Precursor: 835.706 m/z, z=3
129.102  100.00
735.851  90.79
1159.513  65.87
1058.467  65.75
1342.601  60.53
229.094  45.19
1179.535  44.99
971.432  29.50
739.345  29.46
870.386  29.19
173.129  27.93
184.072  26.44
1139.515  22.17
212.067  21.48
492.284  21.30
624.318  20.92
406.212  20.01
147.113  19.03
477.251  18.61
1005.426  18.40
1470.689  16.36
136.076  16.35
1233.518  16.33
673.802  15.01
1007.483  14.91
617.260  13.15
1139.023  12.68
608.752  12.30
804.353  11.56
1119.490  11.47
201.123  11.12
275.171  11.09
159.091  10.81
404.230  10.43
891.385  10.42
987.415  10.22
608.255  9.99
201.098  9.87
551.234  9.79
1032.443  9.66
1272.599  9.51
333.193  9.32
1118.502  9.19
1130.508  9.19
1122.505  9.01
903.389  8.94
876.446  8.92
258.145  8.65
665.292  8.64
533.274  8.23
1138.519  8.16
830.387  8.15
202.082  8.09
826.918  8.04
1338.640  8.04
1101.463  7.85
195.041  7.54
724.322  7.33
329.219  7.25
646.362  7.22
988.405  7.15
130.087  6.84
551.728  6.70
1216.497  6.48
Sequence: NNPNKDGYESNLTSTMDFAMQK
Reliability: high
Modifications: none; Calculated monoisotopic mass: 2504.0948 Da; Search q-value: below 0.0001; Organism: Cellulophaga lytica; Observed mass: 2504.096 Da
Assigned peaks: 129.10 = y1-H2O, 130.09 = y1-NH3, 136.08 = immonium Y, 147.11 = y1, 184.07 = int(SN-H2O), 201.10 = a2, 202.08 = int(SN), 212.07 = b2-NH3, 229.09 = b2, 258.15 = y2-NH3, 275.17 = y2, 406.21 = y3, 477.25 = y4, 551.23 = b10-H2O++, 551.73 = b10-NH3++, 608.26 = b11-H2O++, 608.75 = b11-NH3++, 617.26 = b11++, 624.32 = y5, 673.80 = b12++, 724.32 = b13++, 739.35 = y6, 870.39 = y7, 903.39 = b8, 971.43 = y8, 1032.44 = b9, 1058.47 = y9, 1101.46 = b10-H2O, 1130.51 = y20-NH3++, 1139.02 = y20++, 1139.52 = y20++ isotope, 1159.51 = y10, 1216.50 = b11-NH3, 1233.52 = b11, 1272.60 = y11
Apparently also in the isolation window: TVKYGDMTELEAWK, 2+, precursor 835.91. Ions: 201.12 = b2, 329.22 = b3, 333.19 = y2, 404.23 = y3, 492.28 = b4, 533.27 = y4, 876.45 = y7, 1007.48 = y8, 1179.54 = y10, 1342.60 = y11, 1470.69 = y12

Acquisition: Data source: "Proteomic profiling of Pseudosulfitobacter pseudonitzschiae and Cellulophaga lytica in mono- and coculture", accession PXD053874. Species in the dataset: Cellulophaga lytica and Pseudosulfitobacter pseudonitzschiae. The study examines how coculture on agar affects the proteomes of the marine bacteria Pseudosulfitobacter pseudonitzschiae SW and Cellulophaga lytica PlyA2, which interact through microbial hitchhiking. Monocultures of each strain and cocultures were grown on rich marine agar, with four biological replicate plates per condition, and analysed by label-free shotgun proteomics. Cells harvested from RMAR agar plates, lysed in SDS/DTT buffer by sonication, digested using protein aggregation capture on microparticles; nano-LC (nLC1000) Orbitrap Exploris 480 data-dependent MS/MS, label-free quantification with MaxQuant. The proteins underwent trypsin digestion. Fragmentation was carried out by HCD, with Orbitrap Exploris 480 as the instrument.